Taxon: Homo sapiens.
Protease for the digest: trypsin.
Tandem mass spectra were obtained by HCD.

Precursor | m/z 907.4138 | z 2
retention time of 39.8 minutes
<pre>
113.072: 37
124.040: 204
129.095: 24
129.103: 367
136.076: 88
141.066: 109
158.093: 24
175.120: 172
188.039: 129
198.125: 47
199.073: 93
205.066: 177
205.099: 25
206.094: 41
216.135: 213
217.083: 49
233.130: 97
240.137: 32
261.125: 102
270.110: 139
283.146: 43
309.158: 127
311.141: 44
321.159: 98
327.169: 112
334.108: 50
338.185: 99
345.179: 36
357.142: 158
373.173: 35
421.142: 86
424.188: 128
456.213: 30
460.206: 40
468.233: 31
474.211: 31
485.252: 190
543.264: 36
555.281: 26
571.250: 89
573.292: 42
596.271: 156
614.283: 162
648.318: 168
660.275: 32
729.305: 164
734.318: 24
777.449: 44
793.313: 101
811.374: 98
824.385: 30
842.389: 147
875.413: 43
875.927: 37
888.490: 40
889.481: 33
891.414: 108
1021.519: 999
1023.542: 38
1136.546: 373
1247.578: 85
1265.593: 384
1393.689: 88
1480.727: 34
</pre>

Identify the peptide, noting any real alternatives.
* GM(+15.99)ESKEDIPYYFYR, probability 0.99

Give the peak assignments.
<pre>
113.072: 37 n/a
124.040: 204 n/a
129.095: 24 n/a
129.103: 367 n/a
136.076: 88 imm Y
141.066: 109 b2-CH4SO
158.093: 24 y1-NH3
175.120: 172 y1
188.039: 129 n/a
198.125: 47 int. SK-H2O
199.073: 93 int. ES-H2O
205.066: 177 b2
205.099: 25 n/a
206.094: 41 n/a
216.135: 213 int. SK
217.083: 49 int. ES
233.130: 97 int. PY-CO
240.137: 32 n/a
261.125: 102 int. PY
270.110: 139 b3-CH4SO
283.146: 43 int. YF-CO
309.158: 127 n/a
311.141: 44 int. YF
321.159: 98 y2-NH3
327.169: 112 int. ESK-H2O
334.108: 50 b3
338.185: 99 y2
345.179: 36 int. ESK
357.142: 158 b4-CH4SO
373.173: 35 int. KED
421.142: 86 b4
424.188: 128 int. PYY
456.213: 30 n/a
460.206: 40 int. SKED
468.233: 31 y3-NH3
474.211: 31 n/a
485.252: 190 y3
543.264: 36 n/a
555.281: 26 n/a
571.250: 89 n/a
573.292: 42 n/a
596.271: 156 n/a
614.283: 162 b6-CH4SO
648.318: 168 y4
660.275: 32 b6-H2O
729.305: 164 b7-CH4SO
734.318: 24 int. PYYFY
777.449: 44 n/a
793.313: 101 b7
811.374: 98 y5
824.385: 30 n/a
842.389: 147 b8-CH4SO
875.413: 43 parent-CH4SO^2
875.927: 37 n/a
888.490: 40 n/a
889.481: 33 n/a
891.414: 108 y6-NH3
1021.519: 999 y7
1023.542: 38 n/a
1136.546: 373 y8
1247.578: 85 y9-H2O
1265.593: 384 y9
1393.689: 88 y10
1480.727: 34 y11
</pre>

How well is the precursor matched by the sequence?
Calculated m/z 907.4087 implies an error of +5.6 ppm.

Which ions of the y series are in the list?
y1, y2, y3, y4, y5, y7, y8, y9, y10 and y11.

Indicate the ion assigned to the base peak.
At m/z 1021.519 the ion is y7, which denotes the last 7 residues (IPYYFYR), charge 1+.

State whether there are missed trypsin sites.
Missed cleavage count: 1; located after K5.